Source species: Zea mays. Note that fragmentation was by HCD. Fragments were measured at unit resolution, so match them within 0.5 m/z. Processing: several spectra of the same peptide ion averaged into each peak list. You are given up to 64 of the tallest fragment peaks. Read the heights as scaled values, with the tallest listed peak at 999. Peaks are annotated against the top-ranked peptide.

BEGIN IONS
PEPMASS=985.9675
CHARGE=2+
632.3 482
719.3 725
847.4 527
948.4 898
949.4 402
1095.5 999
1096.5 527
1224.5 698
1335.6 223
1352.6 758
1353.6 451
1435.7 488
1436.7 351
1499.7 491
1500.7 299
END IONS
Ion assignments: 632.3 [y6]; 719.3 [y7]; 847.4 [y8]; 948.4 [y9]; 949.4 [y9 isotope]; 1095.5 [y10]; 1096.5 [y10 isotope]; 1224.5 [y11]; 1335.6 [y12-NH3]; 1352.6 [y12]; 1353.6 [y12 isotope]; 1435.7 [b14-H2O]; 1436.7 [b14-H2O isotope]; 1499.7 [y13]; 1500.7 [y13 isotope]
Best match: ETAAVM(+15.99)QEFTQSGGVRPF
Certainty: 90%
Molecular formula: C85H131N23O29S | Calculated mass: 1969.9204 Da | Explained intensity: 100% | Bonds covered: 8 of 17 | Residues the ladder does not order: E1-V5, G13-F18